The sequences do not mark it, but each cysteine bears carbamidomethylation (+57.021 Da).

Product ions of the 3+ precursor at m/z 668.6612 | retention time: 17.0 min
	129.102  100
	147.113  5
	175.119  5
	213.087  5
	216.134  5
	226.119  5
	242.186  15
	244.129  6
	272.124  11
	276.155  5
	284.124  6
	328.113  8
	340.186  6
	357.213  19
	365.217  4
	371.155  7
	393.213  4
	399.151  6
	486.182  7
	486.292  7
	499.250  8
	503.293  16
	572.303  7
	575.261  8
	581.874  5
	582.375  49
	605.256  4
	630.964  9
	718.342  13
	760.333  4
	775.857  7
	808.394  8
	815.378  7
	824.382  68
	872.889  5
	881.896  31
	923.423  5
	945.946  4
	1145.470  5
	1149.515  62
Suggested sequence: IKDPDASKPEDW[Trp->Kynurenin]DERAK [90%]
Calculated mass: 2002.9596 Da; Mass error: +1.1 ppm; Explained intensity: 78%; Cleavages seen: 10 of 16; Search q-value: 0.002; Species: Homo sapiens; Stretches of unproven order: A6-K8, P9-E10, W12-D13, E14-A16
Interpreted peaks: 147.113 [y1+]; 503.293 [y4+]; 808.394 [y6+]; 923.423 [y7+]; 1149.515 [y9+]; 575.261 [y9++]; 718.342 [y12++]; 775.857 [y13++]; 824.382 [y14++]; 881.896 [y15++]; 945.946 [y16++]; 630.964 [y16+++]; 242.186 [b2+]; 357.213 [b3+]; 129.102 [y1-H2O+]; 815.378 [y14-H2O++]; 872.889 [y15-H2O++]; 340.186 [b3-NH3+]; 213.087 [internal-DP]; 216.134 [internal-SK]; 244.129 [internal-KD]; 284.124 [internal-PDA]; 328.113 [internal-DPD]; 371.155 [internal-PDAS]; 399.151 [internal-DPDA]; 499.250 [internal-PDASK]

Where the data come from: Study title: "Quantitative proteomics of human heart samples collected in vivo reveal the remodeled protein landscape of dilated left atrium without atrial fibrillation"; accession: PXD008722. This sample is of Homo sapiens origin. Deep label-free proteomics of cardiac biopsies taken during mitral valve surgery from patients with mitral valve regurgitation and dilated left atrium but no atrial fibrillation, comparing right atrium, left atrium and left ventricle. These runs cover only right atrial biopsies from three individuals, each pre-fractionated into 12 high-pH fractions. Sample details: material: right atrium biopsy; clinical group: mitral valve regurgitation; fraction: 11. The peptides result from digestion with trypsin. For these measurements the instrument was Q Exactive and fragmentation was done by HCD.